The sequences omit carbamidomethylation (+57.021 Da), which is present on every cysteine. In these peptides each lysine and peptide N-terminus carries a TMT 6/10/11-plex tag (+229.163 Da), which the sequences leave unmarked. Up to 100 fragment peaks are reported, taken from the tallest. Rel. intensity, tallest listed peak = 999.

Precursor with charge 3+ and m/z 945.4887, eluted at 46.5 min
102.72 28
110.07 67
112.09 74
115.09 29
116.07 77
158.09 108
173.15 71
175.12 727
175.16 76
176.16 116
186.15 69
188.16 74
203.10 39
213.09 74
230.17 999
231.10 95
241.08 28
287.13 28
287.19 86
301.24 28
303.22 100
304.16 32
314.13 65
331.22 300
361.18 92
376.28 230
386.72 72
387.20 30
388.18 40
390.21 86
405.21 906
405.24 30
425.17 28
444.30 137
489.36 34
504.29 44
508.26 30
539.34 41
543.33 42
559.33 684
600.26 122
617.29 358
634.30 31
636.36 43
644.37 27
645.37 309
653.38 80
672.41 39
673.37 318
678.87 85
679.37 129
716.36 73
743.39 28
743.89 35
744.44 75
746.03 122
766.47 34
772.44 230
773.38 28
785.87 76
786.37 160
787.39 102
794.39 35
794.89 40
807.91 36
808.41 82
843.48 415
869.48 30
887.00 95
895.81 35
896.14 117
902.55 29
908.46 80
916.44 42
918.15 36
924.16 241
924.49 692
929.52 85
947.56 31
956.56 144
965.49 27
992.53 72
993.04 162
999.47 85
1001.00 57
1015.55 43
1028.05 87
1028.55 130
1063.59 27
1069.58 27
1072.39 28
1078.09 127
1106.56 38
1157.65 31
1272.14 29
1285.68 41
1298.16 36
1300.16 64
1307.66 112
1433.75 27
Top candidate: TLDNVAIAEEEKM[+15.9949]EAVPDTER (99%)
PTMs: oxidation on M13
Formula: C114[13C]8H202N28[15N]2O44S
Monoisotopic mass: 2833.4421 Da
Precursor mass error: +0.8 ppm
Explained intensity: 62%
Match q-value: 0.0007
Protein match: (E3-independent) E2 ubiquitin-conjugating enzyme UBE2O (Ube2o, Q6ZPJ3)
Residues: 864-884
Species: Mus musculus
Order not shown by the fragments: A8-E10, E11-M13, P17-D18
Annotation: y1 at 175.12; y2 at 304.16; y3 at 405.21; y5 at 617.29; y6 at 716.36; y7 at 787.39; y8 at 916.44; b1 at 331.22; b2 at 444.30; b3 at 559.33; b4 at 673.37; b5 at 772.44; b6 at 843.48; b7 at 956.56; b10 at 1285.68; y1-NH3 at 158.09; y2-NH3 at 287.13; y3-H2O at 387.20; y3-NH3 at 388.18; y5-NH3 at 600.26; y9-CH4SO at 999.47; a1 at 303.22; a5 at 744.44; prec-CH4SO 3+ at 924.16; int(TE-CO) at 203.10; int(PD) at 213.09; int(TE) at 231.10; int(PDT) at 314.13; R-NH3 immonium at 112.09; whole tag at 230.17; prec-CH4SO 3+ isotope at 924.49

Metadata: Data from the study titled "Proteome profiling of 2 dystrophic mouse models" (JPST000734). The material is from Mus musculus. Recorded for this sample: strain: C57BL/6 background; material: tibialis anterior muscle; health: mixed: healthy and Duchenne muscular dystrophy models; time: 16 weeks of age; multiplexed genotypes: wild type, mdx, mdx52 (3 mice each); fraction: IEF fraction 17. Protease for the digest: trypsin. Mass spectrometer: Q Exactive. Fragmentation method: HCD.